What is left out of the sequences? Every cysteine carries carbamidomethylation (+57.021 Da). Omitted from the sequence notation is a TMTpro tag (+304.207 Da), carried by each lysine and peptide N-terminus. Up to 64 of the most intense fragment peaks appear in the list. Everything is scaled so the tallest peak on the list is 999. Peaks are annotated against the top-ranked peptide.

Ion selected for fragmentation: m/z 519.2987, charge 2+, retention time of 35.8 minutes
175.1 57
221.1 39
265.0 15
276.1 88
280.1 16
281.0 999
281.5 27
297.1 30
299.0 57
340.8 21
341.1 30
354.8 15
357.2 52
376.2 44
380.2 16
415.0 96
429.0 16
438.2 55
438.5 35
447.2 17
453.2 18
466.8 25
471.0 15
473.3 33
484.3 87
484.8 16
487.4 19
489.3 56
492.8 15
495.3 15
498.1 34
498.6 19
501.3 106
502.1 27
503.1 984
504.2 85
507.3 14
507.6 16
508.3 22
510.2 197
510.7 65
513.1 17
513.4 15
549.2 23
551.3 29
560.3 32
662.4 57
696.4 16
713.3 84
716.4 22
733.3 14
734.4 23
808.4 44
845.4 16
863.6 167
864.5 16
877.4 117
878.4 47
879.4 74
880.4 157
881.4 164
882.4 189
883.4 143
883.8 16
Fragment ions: 175.1 y1, 376.2 b1, 489.3 b2, 510.2 precursor-H2O++, 549.2 y5, 560.3 b3, 662.4 y6, 716.4 b5-H2O, 734.4 b5, 863.6 b6, 864.5 b6 iso1
Possible peptides:
#1 AIASSER	probable, 90%
Chemical formula: C37[13C]7H77N11[15N]2O15 | Matched intensity: 14% | Bond coverage: 5 of 6 | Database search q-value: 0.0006 | Organism: Streptomyces formicae | Precursor neutral mass: 1036.583 Da | Order taken from the database: none

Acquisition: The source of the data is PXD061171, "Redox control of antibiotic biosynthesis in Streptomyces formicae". The sample is from Streptomyces formicae. The sample: material: whole-cell biomass; medium: SFM agar; time: 5 days growth. The proteins underwent trypsin digestion. Acquisition details: instrument Orbitrap Eclipse, fragmentation CID. Expect fragment mass errors of up to 0.5 m/z.